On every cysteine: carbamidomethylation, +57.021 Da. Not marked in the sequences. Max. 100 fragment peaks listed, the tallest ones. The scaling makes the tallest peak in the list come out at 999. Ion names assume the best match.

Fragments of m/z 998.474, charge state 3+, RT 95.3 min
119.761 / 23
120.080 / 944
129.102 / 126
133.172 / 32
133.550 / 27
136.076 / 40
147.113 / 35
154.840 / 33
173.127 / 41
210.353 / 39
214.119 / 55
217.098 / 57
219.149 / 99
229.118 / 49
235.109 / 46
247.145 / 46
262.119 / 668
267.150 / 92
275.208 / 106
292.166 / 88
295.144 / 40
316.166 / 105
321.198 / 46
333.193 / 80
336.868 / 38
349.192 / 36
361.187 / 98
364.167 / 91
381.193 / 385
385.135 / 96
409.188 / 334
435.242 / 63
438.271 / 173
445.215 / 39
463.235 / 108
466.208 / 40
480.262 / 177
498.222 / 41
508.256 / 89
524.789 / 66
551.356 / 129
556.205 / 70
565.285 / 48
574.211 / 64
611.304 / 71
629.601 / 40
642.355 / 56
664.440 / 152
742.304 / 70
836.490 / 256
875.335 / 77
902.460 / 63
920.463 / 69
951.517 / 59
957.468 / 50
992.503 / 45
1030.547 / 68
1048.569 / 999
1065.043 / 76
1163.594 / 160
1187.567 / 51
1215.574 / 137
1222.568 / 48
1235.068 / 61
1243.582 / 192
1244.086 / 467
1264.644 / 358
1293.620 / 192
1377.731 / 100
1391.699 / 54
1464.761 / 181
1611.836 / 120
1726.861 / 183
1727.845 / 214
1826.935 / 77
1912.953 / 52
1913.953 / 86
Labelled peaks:
- 1048.569: y9
- 120.080: imm F
- 262.119: b3
- 1244.086: y24++ iso1
- 381.193: a4
- 1264.644: y11
- 409.188: b4
- 836.490: y7
- 1243.582: y24++
- 1726.861: y15
- 1464.761: y13
- 480.262: a5
- 438.271: y3
- 1163.594: y10
- 664.440: y5
- 551.356: y4
- 129.102: y1-H2O
- 1611.836: y14
- 275.208: y2
- 1377.731: y12
- 219.149: int. FV-CO
- 361.187: int. FVGG
- 385.135: int. DPDG
- 267.150: int. FF-CO
- 508.256: b5
- 292.166: int. YK
- 1913.953: y17 iso1
- 611.304: int. PDGDII
- 524.789: y9++
- 1235.068: y24-NH3++
- 951.517: y8
- 217.098: int. FS-H2O
- 214.119: int. VGG
- 1912.953: y17
- 229.118: int. DI
- 247.145: int. FV
- 235.109: int. FS
- 992.503: y18++
- 498.222: int. PDGDI
- 295.144: int. FF
- 136.076: imm Y
- 147.113: y1
Potential peptides:
#1 GGFFVGGDEGSASVDFSITDPDGDIIYKK (prob. 99%)
Elemental formula: C134H197N31O47
Monoisotopic mass: 2992.3978 Da
Explained intensity: 76%
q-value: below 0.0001
Protein match: Emp24/gp25L/p24 family protein (TGME49_310750, A0A125YIQ0)
Location: 450-478
Measured neutral mass: 2992.400 Da
Residues whose order the peaks leave open: G1-F3, G6-S11, S13-V14, G23-D24

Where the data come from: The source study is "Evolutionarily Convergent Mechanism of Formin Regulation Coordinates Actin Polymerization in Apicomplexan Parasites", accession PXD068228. Taxonomy: Toxoplasma gondii ME49. Conditions of this sample: strain: ME49; extract: in-gel tryptic digest. The digestion used trypsin. The instrument used was Orbitrap Eclipse.